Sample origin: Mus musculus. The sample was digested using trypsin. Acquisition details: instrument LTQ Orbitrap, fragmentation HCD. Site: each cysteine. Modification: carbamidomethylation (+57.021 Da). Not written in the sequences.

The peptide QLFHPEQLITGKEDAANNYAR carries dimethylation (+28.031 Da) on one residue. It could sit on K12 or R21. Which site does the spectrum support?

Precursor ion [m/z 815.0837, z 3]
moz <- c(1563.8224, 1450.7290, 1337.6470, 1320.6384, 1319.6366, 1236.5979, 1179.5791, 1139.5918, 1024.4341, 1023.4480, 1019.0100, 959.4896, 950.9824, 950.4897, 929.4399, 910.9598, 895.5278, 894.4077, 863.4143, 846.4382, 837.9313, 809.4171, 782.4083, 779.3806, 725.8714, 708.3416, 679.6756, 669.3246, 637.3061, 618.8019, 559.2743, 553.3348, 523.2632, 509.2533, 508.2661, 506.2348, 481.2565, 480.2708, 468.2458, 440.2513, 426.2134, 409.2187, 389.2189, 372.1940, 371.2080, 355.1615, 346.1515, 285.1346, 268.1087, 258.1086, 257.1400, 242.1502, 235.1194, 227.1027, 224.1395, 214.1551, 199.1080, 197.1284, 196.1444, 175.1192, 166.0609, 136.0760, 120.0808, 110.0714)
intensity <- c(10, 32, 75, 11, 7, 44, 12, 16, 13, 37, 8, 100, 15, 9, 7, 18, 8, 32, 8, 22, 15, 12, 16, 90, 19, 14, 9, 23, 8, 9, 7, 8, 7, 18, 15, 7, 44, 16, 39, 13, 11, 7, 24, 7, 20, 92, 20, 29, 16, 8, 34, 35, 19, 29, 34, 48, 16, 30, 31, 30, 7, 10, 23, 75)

The assignment to K12 agrees with y7 at 779.3806, y8 at 894.4077 and y9 at 1023.4480, while the assignment to R21 does not. Localized to K12: QLFHPEQLITGK[Dimethyl]EDAANNYAR.

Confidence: 90%
Peak assignments:
959.4896 → y17²⁺
355.1615 → PEQ internal
779.3806 → y7
1337.6470 → y12
110.0714 → Imm-H
214.1551 → a2
1236.5979 → y11
468.2458 → PEQL internal
1023.4480 → y9
242.1502 → b2
257.1400 → FH-CO internal
224.1395 → b2-H2O
894.4077 → y8
1450.7290 → y13
175.1192 → y1
285.1346 → FH internal
227.1027 → PE internal
389.2189 → b3
669.3246 → y12²⁺
120.0808 → Imm-F
846.4382 → y15²⁺
371.2080 → b3-H2O
725.8714 → y13²⁺
235.1194 → HP internal
509.2533 → b4-NH3
910.9598 → y16²⁺
782.4083 → y14²⁺
199.1080 → PE-CO internal
950.9824 → y17-NH3²⁺
508.2661 → b4-H2O
837.9313 → y15-NH3²⁺
708.3416 → y6
1179.5791 → y10
809.4171 → parent-NH3³⁺
1320.6384 → y12-H2O M+1
136.0760 → Imm-Y
1563.8224 → y14
618.8019 → y11²⁺
950.4897 → y17-H2O²⁺
637.3061 → y5
1019.0100 → y18-H2O²⁺
258.1086 → EQ internal
863.4143 → b7-NH3
372.1940 → b3-NH3
409.2187 → y3
1319.6366 → y12-H2O
506.2348 → y4-NH3
523.2632 → y4